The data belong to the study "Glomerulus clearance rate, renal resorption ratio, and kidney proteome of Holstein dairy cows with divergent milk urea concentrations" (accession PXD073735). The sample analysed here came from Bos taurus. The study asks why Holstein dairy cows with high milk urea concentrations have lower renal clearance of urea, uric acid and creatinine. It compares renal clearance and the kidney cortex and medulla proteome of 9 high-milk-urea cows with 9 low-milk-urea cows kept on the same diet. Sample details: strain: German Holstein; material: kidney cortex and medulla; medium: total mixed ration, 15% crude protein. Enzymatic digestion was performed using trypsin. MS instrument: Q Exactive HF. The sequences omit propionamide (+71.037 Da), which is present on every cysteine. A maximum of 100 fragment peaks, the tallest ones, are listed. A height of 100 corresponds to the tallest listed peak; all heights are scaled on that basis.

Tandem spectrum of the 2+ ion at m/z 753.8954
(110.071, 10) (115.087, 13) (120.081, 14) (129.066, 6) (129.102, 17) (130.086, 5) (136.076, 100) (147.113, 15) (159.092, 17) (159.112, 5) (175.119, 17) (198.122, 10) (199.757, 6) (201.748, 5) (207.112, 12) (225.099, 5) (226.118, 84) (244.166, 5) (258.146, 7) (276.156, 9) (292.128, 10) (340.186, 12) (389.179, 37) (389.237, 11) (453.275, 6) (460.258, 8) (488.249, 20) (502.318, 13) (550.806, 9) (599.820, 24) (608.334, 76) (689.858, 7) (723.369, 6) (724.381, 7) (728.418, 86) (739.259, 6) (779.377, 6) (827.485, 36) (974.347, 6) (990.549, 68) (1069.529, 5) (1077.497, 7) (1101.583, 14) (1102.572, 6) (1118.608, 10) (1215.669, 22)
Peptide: AGYPQYVPEILEK, 0.99
Elemental formula: C71H107N15O21
Mass error: -0.2 ppm
Share of listed intensity explained: 81%
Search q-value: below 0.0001
Species: Bos taurus
Neutral mass: 1505.776 Da
Assigned peaks: 129.066 [b2], 129.102 [y1-H2O], 130.086 [y1-NH3], 136.076 [imm(Y)], 147.113 [y1], 198.122 [internal PQ-CO], 226.118 [internal PQ], 258.146 [y2-H2O], 276.156 [y2], 292.128 [b3], 340.186 [internal PEI], 389.179 [b4], 389.237 [y3], 488.249 [internal PQYV], 502.318 [y4], 550.806 [y9-H2O++], 599.820 [y10-NH3++], 608.334 [y10++], 689.858 [y11++], 728.418 [y6], 779.377 [b7], 827.485 [y7], 990.549 [y8], 1101.583 [y9-NH3], 1118.608 [y9], 1215.669 [y10]